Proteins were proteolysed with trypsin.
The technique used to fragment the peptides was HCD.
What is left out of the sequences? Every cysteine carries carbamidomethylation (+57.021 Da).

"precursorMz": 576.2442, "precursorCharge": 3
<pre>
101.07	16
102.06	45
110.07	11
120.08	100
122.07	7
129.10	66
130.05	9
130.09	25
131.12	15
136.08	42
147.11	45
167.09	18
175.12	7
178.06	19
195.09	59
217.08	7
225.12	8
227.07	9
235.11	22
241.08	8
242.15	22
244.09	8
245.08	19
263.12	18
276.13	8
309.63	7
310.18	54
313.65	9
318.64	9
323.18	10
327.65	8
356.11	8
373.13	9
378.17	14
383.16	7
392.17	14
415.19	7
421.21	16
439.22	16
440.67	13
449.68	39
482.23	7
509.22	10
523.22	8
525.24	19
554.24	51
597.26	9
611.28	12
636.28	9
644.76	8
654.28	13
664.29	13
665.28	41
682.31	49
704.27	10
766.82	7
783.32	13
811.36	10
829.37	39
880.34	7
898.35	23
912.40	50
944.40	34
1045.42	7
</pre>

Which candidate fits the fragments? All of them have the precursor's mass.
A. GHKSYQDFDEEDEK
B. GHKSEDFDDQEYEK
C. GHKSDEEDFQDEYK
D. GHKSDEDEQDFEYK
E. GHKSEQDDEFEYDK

C = GHKSDEEDFQDEYK. How many b and y ions match? 4 for A, 9 for B, 22 for C, 15 for D and 5 for E.

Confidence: 0.99
Matched peaks: Q immonium at 101.07, E immonium at 102.06, H immonium at 110.07, F immonium at 120.08, y1-H2O at 129.10, y1-NH3 at 130.09, Y immonium at 136.08, y1 at 147.11, a2 at 167.09, b2 at 195.09, int DE-CO at 217.08, int DE-H2O at 227.07, int QD at 244.09, int DE at 245.08, b5^2 at 263.12, int FQ at 276.13, y2 at 310.18, b6-H2O^2 at 318.64, b3 at 323.18, b6^2 at 327.65, int QDE at 373.13, b7-H2O^2 at 383.16, b7^2 at 392.17, y6^2 at 415.19, y3-H2O at 421.21, y3 at 439.22, b8-H2O^2 at 440.67, b8^2 at 449.68, b9^2 at 523.22, b5 at 525.24, y4 at 554.24, b6-H2O at 636.28, b11^2 at 644.76, b6 at 654.28, y5-H2O at 664.29, y5-NH3 at 665.28, y5 at 682.31, y12^2 at 766.82, b7 at 783.32, y6-H2O at 811.36, y6 at 829.37, b8-H2O at 880.34, b8 at 898.35, y7 at 944.40, b9 at 1045.42